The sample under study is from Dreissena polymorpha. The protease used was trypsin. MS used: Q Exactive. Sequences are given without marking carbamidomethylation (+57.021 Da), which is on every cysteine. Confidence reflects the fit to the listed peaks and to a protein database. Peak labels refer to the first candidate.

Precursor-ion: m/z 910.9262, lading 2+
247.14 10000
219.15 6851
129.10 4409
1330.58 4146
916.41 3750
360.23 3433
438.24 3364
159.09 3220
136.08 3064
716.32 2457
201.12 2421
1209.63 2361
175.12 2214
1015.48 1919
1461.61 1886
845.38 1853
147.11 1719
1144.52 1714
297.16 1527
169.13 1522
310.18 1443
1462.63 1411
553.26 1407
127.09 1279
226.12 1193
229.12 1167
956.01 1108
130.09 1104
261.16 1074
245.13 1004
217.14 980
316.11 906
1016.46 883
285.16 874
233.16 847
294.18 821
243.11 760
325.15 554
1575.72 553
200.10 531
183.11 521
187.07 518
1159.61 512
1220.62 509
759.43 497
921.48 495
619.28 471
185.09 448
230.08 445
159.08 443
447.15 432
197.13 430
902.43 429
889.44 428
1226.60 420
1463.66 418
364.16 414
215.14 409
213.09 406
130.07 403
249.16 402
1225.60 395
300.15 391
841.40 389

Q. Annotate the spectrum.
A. 129.10 (y1-18), 130.09 (y1-17), 136.08 (Y immonium), 147.11 (y1), 159.08 (int(GE-28)), 187.07 (int(GE)), 201.12 (int(EV-28)), 217.14 (int(LM-28)), 219.15 (a2), 229.12 (int(EV)), 233.16 (int(FL-28)), 245.13 (int(LM)), 247.14 (b2), 261.16 (int(FL)), 300.15 (int(EVA)), 310.18 (y2), 316.11 (int(GEE)), 360.23 (b3), 438.24 (y4), 447.15 (int(MGEE)), 553.26 (y5), 845.38 (y7), 916.41 (y8), 1015.48 (y9), 1144.52 (y10), 1330.58 (y12)

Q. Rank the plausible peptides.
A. VFLMGEEVAEYDGAYK
Confidence in the match: near certain, 99%
Other candidates: -

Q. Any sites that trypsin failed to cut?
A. There are none.